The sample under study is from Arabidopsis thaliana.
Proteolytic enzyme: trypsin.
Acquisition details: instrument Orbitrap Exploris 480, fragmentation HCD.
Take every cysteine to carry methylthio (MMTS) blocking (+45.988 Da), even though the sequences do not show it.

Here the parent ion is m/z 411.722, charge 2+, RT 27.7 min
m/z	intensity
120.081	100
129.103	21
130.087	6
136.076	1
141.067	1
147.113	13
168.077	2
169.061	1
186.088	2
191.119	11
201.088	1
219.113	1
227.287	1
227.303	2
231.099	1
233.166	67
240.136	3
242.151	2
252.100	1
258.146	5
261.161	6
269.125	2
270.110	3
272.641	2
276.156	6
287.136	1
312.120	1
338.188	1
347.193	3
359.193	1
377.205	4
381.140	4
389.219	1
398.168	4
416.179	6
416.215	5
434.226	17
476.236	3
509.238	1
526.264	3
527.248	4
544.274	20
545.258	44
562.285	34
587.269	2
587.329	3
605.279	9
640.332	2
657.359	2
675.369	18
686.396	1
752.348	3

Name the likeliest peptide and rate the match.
{"FIQGTEK": "99%"}

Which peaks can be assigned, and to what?
y1 at 147.113; y2 at 276.156; y3 at 377.205; y4 at 434.226; y5 at 562.285; y6 at 675.369; y6++ at 338.188; b2 at 261.161; b3 at 389.219; y1-H2O at 129.103; y1-NH3 at 130.087; y2-H2O at 258.146; y3-H2O at 359.193; y4-H2O at 416.215; y5-H2O at 544.274; y5-NH3 at 545.258; y5-H2O++ at 272.641; y6-H2O at 657.359; a2 at 233.166; internal QG at 186.088; internal TE at 231.099; internal IQ at 242.151; internal QGT-H2O at 269.125; internal QGT at 287.136; internal QGTE at 416.179; imm. F at 120.081

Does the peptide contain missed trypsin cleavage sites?
No missed cleavages.

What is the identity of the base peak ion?
The identity of the m/z 120.081 peak is imm. F: the immonium ion of phenylalanine.

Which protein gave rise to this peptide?
Nuclear pore complex protein NUP1 (NUP1, Q9CAF4), residues 645 to 651; number of other genes with the same peptide: 2.

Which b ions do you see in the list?
b2 and b3.